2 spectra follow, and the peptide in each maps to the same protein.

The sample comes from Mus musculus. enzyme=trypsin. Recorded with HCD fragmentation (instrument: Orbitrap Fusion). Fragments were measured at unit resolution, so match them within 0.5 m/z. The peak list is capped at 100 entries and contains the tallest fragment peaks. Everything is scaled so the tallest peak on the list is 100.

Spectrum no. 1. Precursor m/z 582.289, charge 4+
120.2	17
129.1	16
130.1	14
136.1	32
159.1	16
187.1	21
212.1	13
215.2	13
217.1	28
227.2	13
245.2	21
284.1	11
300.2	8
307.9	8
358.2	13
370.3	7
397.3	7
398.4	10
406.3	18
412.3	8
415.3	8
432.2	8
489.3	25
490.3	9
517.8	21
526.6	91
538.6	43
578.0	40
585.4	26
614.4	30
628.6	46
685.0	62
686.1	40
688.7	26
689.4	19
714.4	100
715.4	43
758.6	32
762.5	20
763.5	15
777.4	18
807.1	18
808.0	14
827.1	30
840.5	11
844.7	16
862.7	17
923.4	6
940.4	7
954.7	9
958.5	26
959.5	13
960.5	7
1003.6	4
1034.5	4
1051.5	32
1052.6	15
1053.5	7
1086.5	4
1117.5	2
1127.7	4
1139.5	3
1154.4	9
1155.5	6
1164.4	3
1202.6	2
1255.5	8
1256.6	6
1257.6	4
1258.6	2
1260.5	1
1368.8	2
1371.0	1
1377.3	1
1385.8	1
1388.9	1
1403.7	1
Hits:
1. ERELGEPFLTCPNFNEFRK	99%
What each peak is:
  120.2 imm. F
  129.1 y1-H2O
  397.3 b3-H2O
  406.3 b7++
  415.3 b3
  432.2 y3-H2O
  526.6 y8++
  538.6 y13+++
  585.4 b5
  628.6 y10++
  685.0 y11++
  714.4 b6
  715.4 b6 M+1
  758.6 y12++
  807.1 y13++
  840.5 y6
  940.4 b8-H2O
  954.7 y7
  958.5 b8
  959.5 b8 M+1
  1003.6 b17-H2O++
  1034.5 y8-NH3
  1051.5 y8
  1052.6 y8 M+1
  1154.4 y9
  1155.5 y9 M+1
  1255.5 y10
  1256.6 y10 M+1
  1368.8 y11

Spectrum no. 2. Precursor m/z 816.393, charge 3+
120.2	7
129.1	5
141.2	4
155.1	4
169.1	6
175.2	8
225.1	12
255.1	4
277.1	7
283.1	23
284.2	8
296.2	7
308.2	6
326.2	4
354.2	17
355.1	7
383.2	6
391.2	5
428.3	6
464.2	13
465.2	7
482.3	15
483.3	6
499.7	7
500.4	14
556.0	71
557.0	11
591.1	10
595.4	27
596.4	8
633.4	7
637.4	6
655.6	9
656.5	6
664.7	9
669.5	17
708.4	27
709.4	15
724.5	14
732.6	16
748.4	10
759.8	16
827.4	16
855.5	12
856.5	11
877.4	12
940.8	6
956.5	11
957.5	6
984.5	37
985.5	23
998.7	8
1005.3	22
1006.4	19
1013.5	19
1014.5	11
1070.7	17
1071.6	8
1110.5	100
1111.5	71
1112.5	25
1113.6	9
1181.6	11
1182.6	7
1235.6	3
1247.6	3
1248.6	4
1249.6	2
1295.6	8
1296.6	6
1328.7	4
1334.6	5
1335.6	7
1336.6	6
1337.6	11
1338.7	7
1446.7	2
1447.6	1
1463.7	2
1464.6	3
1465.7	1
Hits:
1. SHASVIIFEPANAPGECSGYIER	99%
What each peak is:
  120.2 imm. F
  175.2 y1
  225.1 b2
  296.2 b3
  383.2 b4
  428.3 b8++
  464.2 b5-H2O
  482.3 b5
  483.3 b5 M+1
  556.0 y10++
  591.1 y11++
  595.4 b6
  596.4 b6 M+1
  637.4 y5
  669.5 b13++
  708.4 b7
  709.4 b7 M+1
  724.5 y6
  732.6 y14++
  827.4 y7
  855.5 b8
  956.5 y8
  957.5 y8 M+1
  984.5 b9
  985.5 b9 M+1
  1013.5 y9
  1014.5 y9 M+1
  1110.5 y10
  1111.5 y10 M+1
  1181.6 y11
  1182.6 y11 M+1
  1248.6 b12-H2O
  1295.6 y12
  1296.6 y12 M+1
  1337.6 b13
  1338.7 b13 M+1
  1463.7 y14

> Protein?
Paternally-expressed gene 3 protein (Peg3, Q3URU2).